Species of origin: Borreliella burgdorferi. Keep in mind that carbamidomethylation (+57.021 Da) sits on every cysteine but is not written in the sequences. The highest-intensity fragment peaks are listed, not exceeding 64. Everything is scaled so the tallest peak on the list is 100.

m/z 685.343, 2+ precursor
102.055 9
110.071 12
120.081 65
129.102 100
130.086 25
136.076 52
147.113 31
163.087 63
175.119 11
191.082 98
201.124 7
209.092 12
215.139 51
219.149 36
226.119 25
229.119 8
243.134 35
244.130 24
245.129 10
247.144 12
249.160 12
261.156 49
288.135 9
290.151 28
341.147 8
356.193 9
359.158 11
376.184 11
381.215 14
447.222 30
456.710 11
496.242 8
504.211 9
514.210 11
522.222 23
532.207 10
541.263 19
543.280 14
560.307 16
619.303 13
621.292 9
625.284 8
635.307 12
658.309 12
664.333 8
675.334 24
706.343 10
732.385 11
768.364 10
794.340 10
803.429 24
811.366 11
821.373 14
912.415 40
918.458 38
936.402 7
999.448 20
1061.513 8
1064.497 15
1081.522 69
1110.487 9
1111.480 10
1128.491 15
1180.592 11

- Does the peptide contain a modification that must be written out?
  Yep: acetylation on the N-terminus.

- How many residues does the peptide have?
  Number of residues: 11.

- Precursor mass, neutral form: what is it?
  Take the m/z, subtract 1.00728, multiply what remains by 2, and you get 1368.671 Da.

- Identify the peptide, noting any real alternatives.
  [+42.0106]-FVYDKDIADNK
Confidence in the match: 90%
Not ruled out: none found

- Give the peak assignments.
  120.081	Imm-F
129.102	y1-H2O
130.086	y1-NH3
136.076	Imm-Y
147.113	y1
244.130	y2-NH3
261.156	y2
359.158	y3-NH3
376.184	y3
447.222	y4
522.222	int YDKD
541.263	y9²⁺
543.280	y5-NH3
560.307	y5
658.309	y6-NH3
675.334	y6
803.429	y7
918.458	y8
1064.497	y9-NH3
1081.522	y9
1180.592	y10